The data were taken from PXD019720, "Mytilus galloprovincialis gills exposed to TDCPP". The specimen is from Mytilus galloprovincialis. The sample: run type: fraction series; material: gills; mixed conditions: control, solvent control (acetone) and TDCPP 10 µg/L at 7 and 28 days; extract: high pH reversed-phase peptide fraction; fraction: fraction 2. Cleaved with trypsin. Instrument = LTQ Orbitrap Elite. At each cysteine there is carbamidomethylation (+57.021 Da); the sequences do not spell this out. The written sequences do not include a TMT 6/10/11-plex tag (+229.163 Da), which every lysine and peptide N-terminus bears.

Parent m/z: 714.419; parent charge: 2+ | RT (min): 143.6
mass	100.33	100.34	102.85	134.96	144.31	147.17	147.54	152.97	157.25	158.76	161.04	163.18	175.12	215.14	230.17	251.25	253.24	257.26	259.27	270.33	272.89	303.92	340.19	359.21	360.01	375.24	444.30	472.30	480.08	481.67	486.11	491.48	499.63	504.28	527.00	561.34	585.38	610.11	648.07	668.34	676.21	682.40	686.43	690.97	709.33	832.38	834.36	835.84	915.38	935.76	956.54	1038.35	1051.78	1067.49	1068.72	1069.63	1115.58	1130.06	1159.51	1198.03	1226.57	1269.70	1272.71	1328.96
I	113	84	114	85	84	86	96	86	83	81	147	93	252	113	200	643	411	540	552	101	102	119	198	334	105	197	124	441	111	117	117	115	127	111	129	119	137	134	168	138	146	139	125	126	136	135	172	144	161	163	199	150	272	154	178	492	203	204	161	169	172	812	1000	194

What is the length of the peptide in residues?
Residue count: 10.

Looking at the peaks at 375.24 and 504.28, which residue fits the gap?
The two peaks differ by 129.04; this matches glutamate (E), residue mass 129.04.

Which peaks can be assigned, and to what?
175.12 -> y1 | 230.17 -> whole tag | 359.21 -> b1 | 375.24 -> y3 | 444.30 -> a2 | 472.30 -> b2 | 504.28 -> y4 | 585.38 -> b3 | 956.54 -> y8 | 1069.63 -> y9

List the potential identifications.
ELIEPLEISR - very high, 98%

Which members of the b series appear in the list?
b1, b2 and b3.

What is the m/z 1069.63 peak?
The signal at m/z 1069.63 is annotated y9: the last 9 residues (LIEPLEISR), charge 1+.

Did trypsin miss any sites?
There are none.